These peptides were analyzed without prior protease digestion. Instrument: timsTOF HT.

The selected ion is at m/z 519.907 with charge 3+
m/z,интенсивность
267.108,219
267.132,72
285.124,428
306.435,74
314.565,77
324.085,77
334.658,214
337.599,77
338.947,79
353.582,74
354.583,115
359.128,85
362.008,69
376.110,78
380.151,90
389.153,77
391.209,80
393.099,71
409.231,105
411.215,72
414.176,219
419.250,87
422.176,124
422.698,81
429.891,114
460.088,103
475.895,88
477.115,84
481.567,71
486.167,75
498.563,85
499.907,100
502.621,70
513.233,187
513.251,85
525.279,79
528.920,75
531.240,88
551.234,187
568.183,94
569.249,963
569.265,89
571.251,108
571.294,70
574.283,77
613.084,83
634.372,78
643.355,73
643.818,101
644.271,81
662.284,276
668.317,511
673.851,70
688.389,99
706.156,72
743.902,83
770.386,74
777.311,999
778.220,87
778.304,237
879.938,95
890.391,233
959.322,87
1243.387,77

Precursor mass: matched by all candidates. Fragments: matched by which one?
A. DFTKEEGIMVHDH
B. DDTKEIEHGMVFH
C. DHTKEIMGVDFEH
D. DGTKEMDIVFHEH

It is D, DGTKEMDIVFHEH.

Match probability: 0.99
Peak annotations: b7 (777.311) | y4 (569.249) | y5 (668.317) | y2 (285.124) | b6 (662.284) | b8 (890.391) | y2-H2O (267.108) | FHE internal (414.176) | y5++ (334.658) | y4-H2O (551.234) | b5-H2O (513.233) | y3 (422.176) | b7-H2O++ (380.151) | b5 (531.240) | VFHE internal (513.251) | b6-H2O (644.271) | y6++ (391.209) | b7++ (389.153) | y12+++ (481.567)